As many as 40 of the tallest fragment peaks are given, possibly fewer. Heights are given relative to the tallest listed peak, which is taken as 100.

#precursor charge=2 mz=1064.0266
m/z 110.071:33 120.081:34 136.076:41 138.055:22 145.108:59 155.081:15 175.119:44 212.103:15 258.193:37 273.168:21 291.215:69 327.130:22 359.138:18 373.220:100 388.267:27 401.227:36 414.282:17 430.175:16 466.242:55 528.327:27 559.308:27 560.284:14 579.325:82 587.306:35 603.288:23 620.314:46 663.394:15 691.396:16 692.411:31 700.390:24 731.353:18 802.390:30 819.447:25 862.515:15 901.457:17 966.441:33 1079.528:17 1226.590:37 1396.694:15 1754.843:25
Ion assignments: 175.119 -> y(1)+ +R, 466.242 -> y(4)+ +YAG, 620.314 -> y(6)+ +PG, 966.441 -> y(9)+ +TMN, 1079.528 -> y(10)+ +I, 1226.590 -> y(11)+ +F, 1396.694 -> y(13)+ +AV, 1754.843 -> y(16)+ +PTC[Carbamidomethyl], 258.193 -> b(1)+ +[iTRAQ4plex]-L, 373.220 -> b(2)+ +D, 731.353 -> b(5)+ +PTC[Carbamidomethyl], 802.390 -> b(6)+ +A, 901.457 -> b(7)+ +V, 603.288 -> y(6)-NH3+, 155.081 -> internal PG, 212.103 -> internal NP, 359.138 -> internal PTC[Carbamidomethyl], 430.175 -> internal PTC[Carbamidomethyl]A, 120.081 -> immonium F, 136.076 -> immonium Y, 145.108 -> intact tag
Sequence: [iTRAQ4plex]-LDPTC[Carbamidomethyl]AVFITMNPGYAGR
ID confidence: 0.99
Next best: none in contention
PTMs: an iTRAQ 4-plex tag on the N-terminus and carbamidomethylation on C5
Calculated mass: 2126.0411 Da
Error: -1.1 ppm
Explained intensity: 56%
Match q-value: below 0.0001
Stretches of unproven order: P3-C5, T10-N12, P13-G14, Y15-G17

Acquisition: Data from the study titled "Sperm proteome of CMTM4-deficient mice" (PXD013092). Sample: Mus musculus. The sample: material: sperm; itraq mix: Cmtm4 knockout and wild type. Protease used: trypsin. Instrument for these spectra: Q Exactive.